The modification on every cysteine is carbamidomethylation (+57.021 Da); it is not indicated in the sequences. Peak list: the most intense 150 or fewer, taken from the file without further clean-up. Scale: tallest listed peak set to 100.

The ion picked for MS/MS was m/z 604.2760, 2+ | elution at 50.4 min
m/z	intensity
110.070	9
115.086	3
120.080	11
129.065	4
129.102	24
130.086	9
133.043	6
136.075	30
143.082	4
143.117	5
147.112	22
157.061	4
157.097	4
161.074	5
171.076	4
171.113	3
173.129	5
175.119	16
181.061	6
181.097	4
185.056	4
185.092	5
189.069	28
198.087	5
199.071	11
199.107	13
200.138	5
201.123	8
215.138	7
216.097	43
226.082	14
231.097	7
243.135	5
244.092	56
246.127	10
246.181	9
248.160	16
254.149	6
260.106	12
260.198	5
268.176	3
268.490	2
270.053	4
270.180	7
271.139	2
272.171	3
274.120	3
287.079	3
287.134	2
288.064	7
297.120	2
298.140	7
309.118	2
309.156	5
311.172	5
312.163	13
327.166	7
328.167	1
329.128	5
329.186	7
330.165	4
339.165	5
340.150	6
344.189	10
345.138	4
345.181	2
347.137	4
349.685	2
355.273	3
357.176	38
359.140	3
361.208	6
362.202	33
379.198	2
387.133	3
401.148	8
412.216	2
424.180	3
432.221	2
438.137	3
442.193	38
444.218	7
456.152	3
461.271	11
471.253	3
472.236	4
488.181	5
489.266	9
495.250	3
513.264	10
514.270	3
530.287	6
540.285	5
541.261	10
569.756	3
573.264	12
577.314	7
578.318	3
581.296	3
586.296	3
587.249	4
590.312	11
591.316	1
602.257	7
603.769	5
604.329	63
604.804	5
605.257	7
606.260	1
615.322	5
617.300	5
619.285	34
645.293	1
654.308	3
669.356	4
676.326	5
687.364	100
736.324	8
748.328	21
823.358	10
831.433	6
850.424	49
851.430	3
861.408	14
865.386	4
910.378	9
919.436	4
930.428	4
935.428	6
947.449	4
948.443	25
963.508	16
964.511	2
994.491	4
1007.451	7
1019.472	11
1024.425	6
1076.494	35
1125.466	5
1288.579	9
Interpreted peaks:
110.070: H immonium
129.102: y1-H2O
130.086: y1-NH3
147.112: y1
161.074: a2
189.069: b2
260.106: b3
329.128: b4-H2O
347.137: b4
748.328: y5
861.408: y6
930.428: y7-H2O
948.443: y7
1019.472: y8
Leading candidate: GMASLMWM[+15.9949]HK
Certainty: 0.45
Other candidates: GMASLM[+15.9949]WMHK (confidence 0.45)
Localization is not certain.
Precursor neutral mass: 1206.537 Da

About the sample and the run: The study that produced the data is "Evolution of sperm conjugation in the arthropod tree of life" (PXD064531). Experimental condition: organism: Cuerna striata; material: spermatostyles (pooled from several males); extract: SDS-PAGE gel slice, in-gel tryptic digest; fraction: gel slice 2. Cleavage enzyme: trypsin. Recorded on Orbitrap Fusion Lumos.